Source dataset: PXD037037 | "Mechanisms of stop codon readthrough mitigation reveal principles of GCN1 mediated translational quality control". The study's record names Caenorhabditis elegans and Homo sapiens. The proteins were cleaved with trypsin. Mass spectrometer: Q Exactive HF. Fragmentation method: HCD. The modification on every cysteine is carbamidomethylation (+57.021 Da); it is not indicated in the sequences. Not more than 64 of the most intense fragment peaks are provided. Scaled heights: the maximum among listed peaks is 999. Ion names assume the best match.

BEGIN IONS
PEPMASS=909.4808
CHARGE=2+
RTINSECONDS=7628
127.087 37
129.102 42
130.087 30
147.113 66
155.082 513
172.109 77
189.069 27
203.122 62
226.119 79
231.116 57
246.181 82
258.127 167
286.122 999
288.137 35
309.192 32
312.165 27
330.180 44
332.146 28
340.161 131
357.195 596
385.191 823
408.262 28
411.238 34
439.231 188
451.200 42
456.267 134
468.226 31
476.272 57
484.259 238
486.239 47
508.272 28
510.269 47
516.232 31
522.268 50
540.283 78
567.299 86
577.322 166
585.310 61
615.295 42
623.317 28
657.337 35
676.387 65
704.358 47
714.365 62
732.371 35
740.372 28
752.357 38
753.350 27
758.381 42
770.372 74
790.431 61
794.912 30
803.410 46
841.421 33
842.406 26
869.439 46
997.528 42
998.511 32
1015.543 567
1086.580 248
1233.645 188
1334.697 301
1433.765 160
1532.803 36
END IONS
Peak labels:
y1	147.11
y2	246.18
y4	476.27
y5	577.32
y6	676.39
y7	790.43
y9	1015.54
y9²⁺	508.27
y10	1086.58
y11	1233.65
y12	1334.70
y13	1433.77
b2	155.08
b3	286.12
b4	385.19
b5	484.26
b6	585.31
b7	732.37
b8	803.41
y1-H2O	129.10
y1-NH3	130.09
y9-H2O	997.53
y9-NH3	998.51
b6-H2O	567.30
b7-H2O	714.37
a2	127.09
a3	258.13
a4	357.20
a5	456.27
internal GM	189.07
internal MV-CO	203.12
internal PQ	226.12
internal MV	231.12
internal GMV	288.14
internal TTE	332.15
internal PQN	340.16
internal PQNV	439.23
Sequence: PGMVVTFAPQNVTTEVK (high, 99%)
Elemental formula: C81H132N20O25S | Monoisotopic mass: 1816.9393 Da | Mass error: +4.2 ppm | Share of listed intensity explained: 86% | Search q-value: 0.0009 | Protein: Elongation factor 1-alpha (eef-1A.1, P53013) | Protein's organism: Caenorhabditis elegans | Measured neutral mass: 1816.947 Da